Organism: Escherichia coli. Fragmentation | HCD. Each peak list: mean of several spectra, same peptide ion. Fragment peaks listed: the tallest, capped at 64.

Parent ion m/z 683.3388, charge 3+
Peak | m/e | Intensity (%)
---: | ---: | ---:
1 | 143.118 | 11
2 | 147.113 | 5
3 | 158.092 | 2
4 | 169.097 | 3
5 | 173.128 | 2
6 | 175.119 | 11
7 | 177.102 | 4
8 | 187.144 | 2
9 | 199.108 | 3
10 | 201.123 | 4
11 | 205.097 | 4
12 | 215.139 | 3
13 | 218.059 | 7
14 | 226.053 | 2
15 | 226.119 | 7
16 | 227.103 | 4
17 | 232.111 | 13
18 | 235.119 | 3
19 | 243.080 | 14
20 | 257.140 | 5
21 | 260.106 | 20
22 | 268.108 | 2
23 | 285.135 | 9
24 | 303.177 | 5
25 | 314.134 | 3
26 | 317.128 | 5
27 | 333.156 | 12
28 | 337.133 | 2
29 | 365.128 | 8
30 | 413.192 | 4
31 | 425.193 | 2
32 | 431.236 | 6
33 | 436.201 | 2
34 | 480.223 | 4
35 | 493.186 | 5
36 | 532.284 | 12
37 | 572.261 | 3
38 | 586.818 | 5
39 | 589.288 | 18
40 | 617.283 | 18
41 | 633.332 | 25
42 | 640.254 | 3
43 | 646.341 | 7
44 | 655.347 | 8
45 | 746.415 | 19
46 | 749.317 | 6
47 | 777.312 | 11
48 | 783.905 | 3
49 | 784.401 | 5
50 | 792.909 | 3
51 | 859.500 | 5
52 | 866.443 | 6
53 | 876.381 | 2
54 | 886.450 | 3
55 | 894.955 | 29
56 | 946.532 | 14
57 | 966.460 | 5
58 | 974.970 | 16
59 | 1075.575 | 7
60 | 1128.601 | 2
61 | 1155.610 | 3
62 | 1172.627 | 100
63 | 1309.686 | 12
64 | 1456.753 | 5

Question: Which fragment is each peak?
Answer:
* 175.12 = y1 +R
* 303.18 = y3 +GA
* 431.24 = y4 +Q
* 532.28 = y5 +T
* 633.33 = y6 +T
* 746.42 = y7 +L
* 859.50 = y8 +I
* 946.53 = y9 +S
* 1075.58 = y10 +E
* 1172.63 = y11 +P
* 586.82 = y11^2
* 1309.69 = y12 +H
* 655.35 = y12^2
* 1456.75 = y13 +F
* 792.91 = y14^2 +Q
* 866.44 = y15^2 +F
* 894.96 = y16^2 +G
* 974.97 = y17^2 +C[Carbamidomethyl]
* 260.11 = b2 +VC[Carbamidomethyl]
* 317.13 = b3 +G
* 876.38 = b7
* 158.09 = y1-NH3
* 1155.61 = y11-NH3
* 646.34 = y12-H2O^2
* 783.91 = y14-H2O^2
* 784.40 = y14-NH3^2
* 886.45 = y16-NH3^2
* 966.46 = y17-NH3^2
* 232.11 = a2
* 173.13 = int SI-CO
* 177.10 = int GF-CO
* 187.14 = int LT-CO
* 199.11 = int PE-CO
* 201.12 = int SI
* 205.10 = int GF
* 215.14 = int LT
* 218.06 = int C[Carbamidomethyl]G
* 227.10 = int PE
* 235.12 = int HP
* 257.14 = int FH-CO
* 285.14 = int FH
* 314.13 = int PES
* 333.16 = int GFQ
* 365.13 = int C[Carbamidomethyl]GF
* 413.19 = int QFH
* 480.22 = int GFQF
* 493.19 = int C[Carbamidomethyl]GFQ

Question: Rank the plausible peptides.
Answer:
#1 VC[Carbamidomethyl]GFQFHPESILTTQGAR (0.99)

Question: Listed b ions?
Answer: b2, b3 and b7.

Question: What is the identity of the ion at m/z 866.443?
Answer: The ion y15^2 accounts for m/z 866.443: the last 15 residues (FQFHPESILTTQGAR), charge 2+.